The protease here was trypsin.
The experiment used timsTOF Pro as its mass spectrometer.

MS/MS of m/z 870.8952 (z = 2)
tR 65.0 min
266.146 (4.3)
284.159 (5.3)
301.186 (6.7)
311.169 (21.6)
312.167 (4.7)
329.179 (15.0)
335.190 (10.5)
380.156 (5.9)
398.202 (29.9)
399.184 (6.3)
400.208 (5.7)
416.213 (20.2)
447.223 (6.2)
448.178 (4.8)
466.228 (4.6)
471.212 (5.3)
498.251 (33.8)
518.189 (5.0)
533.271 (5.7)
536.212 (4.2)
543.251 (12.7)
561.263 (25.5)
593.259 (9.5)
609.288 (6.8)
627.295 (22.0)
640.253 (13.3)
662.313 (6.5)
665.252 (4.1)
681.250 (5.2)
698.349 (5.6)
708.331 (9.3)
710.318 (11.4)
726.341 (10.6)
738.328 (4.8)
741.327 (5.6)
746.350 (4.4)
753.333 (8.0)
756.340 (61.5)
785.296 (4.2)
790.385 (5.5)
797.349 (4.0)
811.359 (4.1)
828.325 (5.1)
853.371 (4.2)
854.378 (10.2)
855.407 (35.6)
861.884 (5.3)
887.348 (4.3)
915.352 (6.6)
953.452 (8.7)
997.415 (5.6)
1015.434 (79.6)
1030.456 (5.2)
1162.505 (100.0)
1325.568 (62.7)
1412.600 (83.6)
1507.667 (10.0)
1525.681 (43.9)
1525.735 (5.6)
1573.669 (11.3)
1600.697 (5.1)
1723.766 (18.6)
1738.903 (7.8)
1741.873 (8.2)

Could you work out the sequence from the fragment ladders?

With a charge of 2+, the precursor at m/z 870.8952 amounts to 1739.776 Da as a neutral molecule.

Beginning at water plus a proton (19.018), read the y ions from the C-terminus:
y? 335.190: +316.172 = a stretch that the mass alone does not identify
y? 498.251: +163.061 = Y
y? 627.295: +129.044 = E
y? 756.340: +129.045 = E
y? 855.407: +99.067 = V
y? 1015.434: +160.027 = C(+57.02)
y? 1162.505: +147.071 = F
y? 1325.568: +163.063 = Y
y? 1412.600: +87.032 = S
y? 1525.681: +113.081 = L/I
Remainder from the last y ion to MH+: 215.10 = a gap that could be N + T, or Q + S

The b series goes from the N-terminus, and its starting value is a proton (1.007):
b? 329.179: +328.172 = a stretch that the mass alone does not identify
b? 416.213: +87.034 = S
b? 726.341: +310.128 = a gap that could be F + Y

The steps fix <215.10>LSYFC(+57.02)VEEY<316.172>, where a mass stands for residues that they leave open. I and L are not distinguished.

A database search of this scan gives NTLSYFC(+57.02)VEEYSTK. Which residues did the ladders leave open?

- NT: calculated 215.091, observed 215.10
- STK: calculated 316.175, observed 316.172
Peptide mass: 1739.771 Da (calculated).

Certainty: very high, 99%
What each peak is: a3 at 301.186, b3-H2O at 311.169, b3 at 329.179, y3 at 335.190, b4-H2O at 398.202, b4-NH3 at 399.184, b4 at 416.213, y4 at 498.251, int. C(+57.02)VEE at 518.189, int. FC(+57.02)VE at 536.212, b5-H2O at 561.263, y5-H2O at 609.288, y5 at 627.295, a6 at 698.349, b6-H2O at 708.331, b6 at 726.341, y6-H2O at 738.328, y6 at 756.340, y7 at 855.407, prec-H2O 2+ at 861.884, y8-H2O at 997.415, y8 at 1015.434, y9 at 1162.505, y10 at 1325.568, y11 at 1412.600, y12-H2O at 1507.667, y12 at 1525.681